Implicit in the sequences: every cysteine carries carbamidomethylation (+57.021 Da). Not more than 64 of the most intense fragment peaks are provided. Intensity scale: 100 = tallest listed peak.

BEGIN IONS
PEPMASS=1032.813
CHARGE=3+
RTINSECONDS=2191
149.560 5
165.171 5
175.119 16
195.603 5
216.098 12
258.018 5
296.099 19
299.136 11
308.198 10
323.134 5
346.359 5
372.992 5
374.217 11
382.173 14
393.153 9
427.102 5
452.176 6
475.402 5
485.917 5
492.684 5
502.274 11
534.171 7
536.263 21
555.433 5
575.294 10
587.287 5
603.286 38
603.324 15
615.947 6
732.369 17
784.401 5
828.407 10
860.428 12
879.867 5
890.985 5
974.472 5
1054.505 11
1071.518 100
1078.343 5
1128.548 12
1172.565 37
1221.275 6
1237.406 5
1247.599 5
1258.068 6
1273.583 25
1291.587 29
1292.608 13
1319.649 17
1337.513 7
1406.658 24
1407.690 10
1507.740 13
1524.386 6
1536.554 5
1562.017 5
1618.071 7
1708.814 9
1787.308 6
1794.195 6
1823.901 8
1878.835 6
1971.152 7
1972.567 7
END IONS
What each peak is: y1 = 175.119, int. NT = 216.098, b2 = 296.099, int. PSN = 299.136, int. PPL = 308.198, y3 = 374.217, b3 = 393.153, y4 = 502.274, y9^2 = 536.263, a5 = 575.294, b5 = 603.286, y5 = 603.324, y6 = 732.369, b7 = 828.407, y7 = 860.428, y8 = 974.472, y9-17 = 1054.505, y9 = 1071.518, y10 = 1172.565, y23^2 = 1247.599, b12-18 = 1273.583, b12 = 1291.587, y11 = 1319.649, y12 = 1406.658, y13 = 1507.740, y15 = 1708.814
Top candidate: [Carbamyl]-DHPPLPQTSSSTPSNTSFTPNQETQAQR, probability 0.99
Mods: carbamylation on the N-terminus | Formula: C128H198N40O50 | Calculated monoisotopic mass: 3095.4180 Da | Intensity explained: 68% | Protein match: Myeloid cell nuclear differentiation antigen (MNDA, P41218) | Species: Homo sapiens | Precursor neutral mass: 3095.417 Da | Order taken from the database: D1-H2, P4-L5, P6-Q7, T8-T12, S14-N15, A26-Q27

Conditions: Sample: Homo sapiens. Sample details: clinical group: histologically normal; time: adult; material: monocytes; extract: basic reversed-phase peptide fractionation; method: basic reversed-phase fractionation, LTQ Orbitrap Elite; fraction: 18. Method used for fragmentation: HCD.